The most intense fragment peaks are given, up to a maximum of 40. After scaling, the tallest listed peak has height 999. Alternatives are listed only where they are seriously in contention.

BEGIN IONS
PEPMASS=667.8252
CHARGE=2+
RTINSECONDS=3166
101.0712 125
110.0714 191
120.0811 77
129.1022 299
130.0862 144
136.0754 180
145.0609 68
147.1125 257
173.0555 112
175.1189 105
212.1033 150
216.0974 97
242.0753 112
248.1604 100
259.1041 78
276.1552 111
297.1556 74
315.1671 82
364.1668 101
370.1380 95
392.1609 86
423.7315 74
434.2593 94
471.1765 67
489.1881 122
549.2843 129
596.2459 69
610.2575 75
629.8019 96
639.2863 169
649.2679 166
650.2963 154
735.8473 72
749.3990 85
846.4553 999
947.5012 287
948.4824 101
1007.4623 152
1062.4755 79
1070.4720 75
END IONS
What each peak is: [(147.1125, "y1"), (248.1604, "y2"), (434.2593, "y4"), (549.2843, "y5"), (749.3990, "y7"), (846.4553, "y8"), (423.7315, "y8^2+"), (947.5012, "y9"), (173.0555, "b2"), (489.1881, "b5"), (129.1022, "y1-H2O"), (130.0862, "y1-NH3"), (242.0753, "b3-H2O"), (370.1380, "b4-H2O"), (145.0609, "a2"), (216.0974, "internal SQ"), (101.0712, "imm(Q)")]
Plausible peptides: {"DGSQTPTVDSVTK": "99%"}
Mods: none | Elemental formula: C54H91N15O24 | Calculated monoisotopic mass: 1333.6361 Da | Intensity explained: 56% | Backbone bonds with an ion: 8 of 12 | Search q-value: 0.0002 | Neutral mass: 1333.636 Da

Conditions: Proteolytic enzyme: trypsin. Method used for fragmentation: HCD.